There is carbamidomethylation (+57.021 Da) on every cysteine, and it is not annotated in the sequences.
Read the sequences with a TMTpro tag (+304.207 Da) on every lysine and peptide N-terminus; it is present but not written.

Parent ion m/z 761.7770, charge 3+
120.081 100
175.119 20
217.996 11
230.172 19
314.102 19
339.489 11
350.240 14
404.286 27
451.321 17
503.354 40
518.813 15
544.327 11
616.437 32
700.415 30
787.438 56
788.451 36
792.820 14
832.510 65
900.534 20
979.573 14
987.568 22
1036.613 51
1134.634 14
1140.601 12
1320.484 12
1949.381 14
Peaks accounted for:
  175.119 y1
  544.327 y5
  700.415 y7
  787.438 y8
  900.534 y9
  987.568 y10
  1134.634 y11
  404.286 b1
  503.354 b2
  616.437 b3
  832.510 b5
  979.573 b6
  1036.613 b7
  120.081 imm. F
Potential peptides:
#1 VVITDFGLFSISGVLQAGR [very strong]
Mods: only the fixed ones
Formula: C99[13C]7H172N24[15N]2O29
Bond coverage: 13 of 18
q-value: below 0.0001
Taxon: Mus musculus
Precursor neutral mass: 2282.309 Da
Residues whose order the peaks leave open: T4-D5, G13-V14, L15-G18

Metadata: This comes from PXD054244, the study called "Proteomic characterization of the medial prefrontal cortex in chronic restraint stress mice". The sample derives from Mus musculus. Sample conditions: material: medial prefrontal cortex. Proteins were subjected to digestion with trypsin. The instrument in this experiment was Orbitrap Fusion Lumos.